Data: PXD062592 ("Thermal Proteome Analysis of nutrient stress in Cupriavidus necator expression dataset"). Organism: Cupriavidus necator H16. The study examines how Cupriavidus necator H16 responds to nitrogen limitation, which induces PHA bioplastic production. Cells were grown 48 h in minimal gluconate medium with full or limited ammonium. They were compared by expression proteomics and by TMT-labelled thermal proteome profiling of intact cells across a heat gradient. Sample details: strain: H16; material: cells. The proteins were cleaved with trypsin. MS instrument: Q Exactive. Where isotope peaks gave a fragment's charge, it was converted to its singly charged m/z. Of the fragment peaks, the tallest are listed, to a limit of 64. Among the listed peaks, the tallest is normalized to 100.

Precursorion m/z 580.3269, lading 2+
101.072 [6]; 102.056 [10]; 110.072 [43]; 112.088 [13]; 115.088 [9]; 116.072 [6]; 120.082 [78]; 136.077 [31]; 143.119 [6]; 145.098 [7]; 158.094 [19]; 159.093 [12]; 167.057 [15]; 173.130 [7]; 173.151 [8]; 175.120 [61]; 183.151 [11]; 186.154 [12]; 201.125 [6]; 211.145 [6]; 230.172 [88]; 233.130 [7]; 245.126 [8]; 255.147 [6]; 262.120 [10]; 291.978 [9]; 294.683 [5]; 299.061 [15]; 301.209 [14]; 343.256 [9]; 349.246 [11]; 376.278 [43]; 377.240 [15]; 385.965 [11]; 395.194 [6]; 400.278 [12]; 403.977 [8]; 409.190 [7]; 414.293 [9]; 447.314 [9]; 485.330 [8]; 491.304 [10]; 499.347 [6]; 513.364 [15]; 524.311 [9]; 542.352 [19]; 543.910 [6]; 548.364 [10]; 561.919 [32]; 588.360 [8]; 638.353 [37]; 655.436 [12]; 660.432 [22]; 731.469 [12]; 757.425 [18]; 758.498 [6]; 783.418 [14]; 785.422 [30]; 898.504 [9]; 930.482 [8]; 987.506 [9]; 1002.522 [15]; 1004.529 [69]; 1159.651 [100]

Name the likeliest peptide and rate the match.
  (+229.16)-FFNFLSR (98%)

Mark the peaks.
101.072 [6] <?>; 102.056 [10] <?>; 110.072 [43] <?>; 112.088 [13] <immonium R-NH3>; 115.088 [9] <?>; 116.072 [6] <?>; 120.082 [78] <immonium F>; 136.077 [31] <?>; 143.119 [6] <?>; 145.098 [7] <?>; 158.094 [19] <y1-NH3>; 159.093 [12] <?>; 167.057 [15] <?>; 173.130 [7] <?>; 173.151 [8] <?>; 175.120 [61] <y1>; 183.151 [11] <?>; 186.154 [12] <?>; 201.125 [6] <?>; 211.145 [6] <?>; 230.172 [88] <cleaved tag>; 233.130 [7] <?>; 245.126 [8] <y2-NH3>; 255.147 [6] <?>; 262.120 [10] <?>; 291.978 [9] <?>; 294.683 [5] <?>; 299.061 [15] <?>; 301.209 [14] <?>; 343.256 [9] <?>; 349.246 [11] <a1>; 376.278 [43] <?>; 377.240 [15] <b1>; 385.965 [11] <?>; 395.194 [6] <?>; 400.278 [12] <?>; 403.977 [8] <?>; 409.190 [7] <internal-FNF>; 414.293 [9] <?>; 447.314 [9] <?>; 485.330 [8] <?>; 491.304 [10] <?>; 499.347 [6] <?>; 513.364 [15] <?>; 524.311 [9] <b2>; 542.352 [19] <?>; 543.910 [6] <?>; 548.364 [10] <?>; 561.919 [32] <?>; 588.360 [8] <?>; 638.353 [37] <b3>; 655.436 [12] <?>; 660.432 [22] <?>; 731.469 [12] <?>; 757.425 [18] <a4>; 758.498 [6] <?>; 783.418 [14] <y6>; 785.422 [30] <b4>; 898.504 [9] <b5>; 930.482 [8] <?>; 987.506 [9] <?>; 1002.522 [15] <?>; 1004.529 [69] <?>; 1159.651 [100] <prec>

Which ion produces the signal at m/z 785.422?
That's b4 at m/z 785.422, in other words the first 4 residues (FFNF), charge 1+.